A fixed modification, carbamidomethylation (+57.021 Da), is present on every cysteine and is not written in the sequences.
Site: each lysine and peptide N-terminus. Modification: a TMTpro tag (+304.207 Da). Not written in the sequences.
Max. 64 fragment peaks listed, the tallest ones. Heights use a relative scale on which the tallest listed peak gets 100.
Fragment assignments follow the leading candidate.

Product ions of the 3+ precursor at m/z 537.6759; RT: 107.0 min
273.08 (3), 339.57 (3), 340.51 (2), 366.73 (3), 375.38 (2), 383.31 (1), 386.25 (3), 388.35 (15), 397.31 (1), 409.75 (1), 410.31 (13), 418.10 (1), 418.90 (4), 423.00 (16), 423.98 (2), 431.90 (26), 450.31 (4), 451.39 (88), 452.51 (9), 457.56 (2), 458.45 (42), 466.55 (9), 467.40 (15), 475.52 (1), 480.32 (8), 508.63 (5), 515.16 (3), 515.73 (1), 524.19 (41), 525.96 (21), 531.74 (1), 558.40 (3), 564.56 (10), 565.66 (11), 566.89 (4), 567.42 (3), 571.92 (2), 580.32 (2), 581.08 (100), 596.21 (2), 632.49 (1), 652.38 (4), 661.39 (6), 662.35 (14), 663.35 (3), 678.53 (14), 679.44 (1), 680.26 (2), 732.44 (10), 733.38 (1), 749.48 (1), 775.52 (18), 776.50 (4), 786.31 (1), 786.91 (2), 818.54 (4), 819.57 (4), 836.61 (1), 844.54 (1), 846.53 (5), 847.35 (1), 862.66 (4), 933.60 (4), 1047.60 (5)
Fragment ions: 581.08 -> b8^2 | 451.39 -> y1 | 458.45 -> b6-18^2 | 524.19 -> b7^2 | 431.90 -> b5^2 | 775.52 -> b4 | 423.00 -> b5-18^2 | 467.40 -> b6^2 | 388.35 -> b4^2 | 678.53 -> y3 | 662.35 -> b3 | 564.56 -> y2 | 732.44 -> y4-17 | 452.51 -> y1 iso1 | 466.55 -> y6-18^2 | 661.39 -> y3-17 | 1047.60 -> b7 | 819.57 -> y5-17 | 862.66 -> b5 | 776.50 -> b4 iso1 | 418.90 -> y5^2 | 933.60 -> b6 | 818.54 -> y5-18 | 663.35 -> b3 iso1 | 733.38 -> y4-17 iso1 | 679.44 -> y3 iso1
Ranked matches:
1) FPILSANIK (99%)
Monoisotopic mass: 1610.0053 Da; Intensity explained: 78%; Bond coverage: 6 of 8; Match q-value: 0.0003; Observed mass: 1610.006 Da; Order not fixed by the main ion series: F1-I3

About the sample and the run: The sample is from Mus musculus. Sample conditions: material: retina; mixed conditions: nine mouse strains at 4, 12 and 18 months, both sexes, plus pooled carrier channel. Protease used: trypsin. Precursors were fragmented using CID; instrument: Orbitrap Eclipse. Fragments were measured at unit resolution, so match them within 0.5 m/z.